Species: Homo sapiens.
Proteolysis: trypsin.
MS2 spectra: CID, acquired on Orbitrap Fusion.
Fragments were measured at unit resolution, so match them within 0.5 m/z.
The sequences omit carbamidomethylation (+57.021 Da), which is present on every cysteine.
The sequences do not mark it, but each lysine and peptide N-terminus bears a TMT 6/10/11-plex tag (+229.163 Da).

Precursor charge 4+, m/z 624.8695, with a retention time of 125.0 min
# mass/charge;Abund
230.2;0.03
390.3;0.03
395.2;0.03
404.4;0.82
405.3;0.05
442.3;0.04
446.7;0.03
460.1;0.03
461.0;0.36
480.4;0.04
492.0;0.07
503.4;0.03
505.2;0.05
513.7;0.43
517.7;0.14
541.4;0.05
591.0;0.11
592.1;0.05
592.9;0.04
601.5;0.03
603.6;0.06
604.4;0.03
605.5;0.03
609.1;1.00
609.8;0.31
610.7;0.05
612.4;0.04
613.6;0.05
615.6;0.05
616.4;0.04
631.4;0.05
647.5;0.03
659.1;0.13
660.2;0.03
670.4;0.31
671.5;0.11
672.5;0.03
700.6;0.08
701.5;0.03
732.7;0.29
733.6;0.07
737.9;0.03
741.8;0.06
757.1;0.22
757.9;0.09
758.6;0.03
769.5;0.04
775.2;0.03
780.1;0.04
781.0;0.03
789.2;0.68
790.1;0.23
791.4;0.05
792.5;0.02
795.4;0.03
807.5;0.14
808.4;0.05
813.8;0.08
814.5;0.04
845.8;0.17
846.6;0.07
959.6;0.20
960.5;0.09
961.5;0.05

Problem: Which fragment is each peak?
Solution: {"y5+": 631.4, "y6+ +C": 791.4, "y8+ +PA": 959.6, "y8++": 480.4, "y9++ +K": 659.1, "y10++ +M(+15.99)": 732.7, "y11++ +I": 789.2, "y12++ +I": 845.8, "y13+++ +H": 609.8, "b2+ +IV": 442.3, "b3+ +V": 541.4, "b4+ +E": 670.4, "b5+ +H": 807.5, "b5++": 404.4, "b6++ +I": 461.0, "b7++ +I": 517.7, "b8++ +M(+15.99)": 591.0, "b9+++ +K": 513.7, "b4+ isotope": 671.5, "y6+ isotope": 792.5, "b5+ isotope": 808.4, "y8+ isotope": 960.5}

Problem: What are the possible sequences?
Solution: IVVEHIIM(+15.99)KPACPLFVR (confident, 99%)

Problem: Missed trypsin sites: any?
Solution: Zero.

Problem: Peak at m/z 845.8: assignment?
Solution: m/z 845.8 is due to y12++, that is, the last 12 residues (IIMKPACPLFVR), charge 2+.

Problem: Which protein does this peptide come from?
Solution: Transmembrane protein 33 (TMEM33, P57088), residues 213 to 229.

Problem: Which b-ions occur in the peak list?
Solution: b2, b3, b4, b5, b6, b7, b8 and b9.